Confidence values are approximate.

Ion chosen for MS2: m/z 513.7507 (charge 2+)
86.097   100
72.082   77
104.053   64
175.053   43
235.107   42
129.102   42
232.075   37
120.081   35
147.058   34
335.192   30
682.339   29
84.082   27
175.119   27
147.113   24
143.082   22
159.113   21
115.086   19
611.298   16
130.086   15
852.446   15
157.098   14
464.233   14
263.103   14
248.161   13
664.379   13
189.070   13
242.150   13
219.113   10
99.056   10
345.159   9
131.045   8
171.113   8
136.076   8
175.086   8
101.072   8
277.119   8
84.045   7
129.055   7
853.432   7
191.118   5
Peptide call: (carb)-MGLAFESTK
Confidence: 99%
Elemental formula: C44H71N11O15S
Precursor mass error: +1.6 ppm
Share of listed intensity explained: 65%
Backbone bonds with an ion: 8 of 8
Protein match: Apolipoprotein B-100 (APOB, P04114)
Location: 306-314
Taxon: Homo sapiens
Precursor neutral mass: 1025.487 Da
Peak assignments:
| m/z | ion |
|---|---|
| 147.113 | y(1) |
| 248.161 | y(2) |
| 335.192 | y(3) |
| 464.233 | y(4) |
| 611.298 | y(5) |
| 682.339 | y(6) |
| 852.446 | y(8) |
| 175.053 | b(1) |
| 232.075 | b(2) |
| 345.159 | b(3) |
| 129.102 | y(1)-H2O |
| 130.086 | y(1)-NH3 |
| 147.058 | a(1) |
| 171.113 | GL internal |
| 191.118 | AF-CO internal |
| 219.113 | AF internal |
| 242.150 | GLA internal |
| 277.119 | FE internal |
| 84.045 | imm. E-H2O |
| 84.082 | imm. K-NH3 |
| 86.097 | imm. L/I |
| 104.053 | imm. M |
| 120.081 | imm. F |

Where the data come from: Species sampled: Homo sapiens. The peptides come from proteins digested with trypsin. Note that fragmentation was by HCD.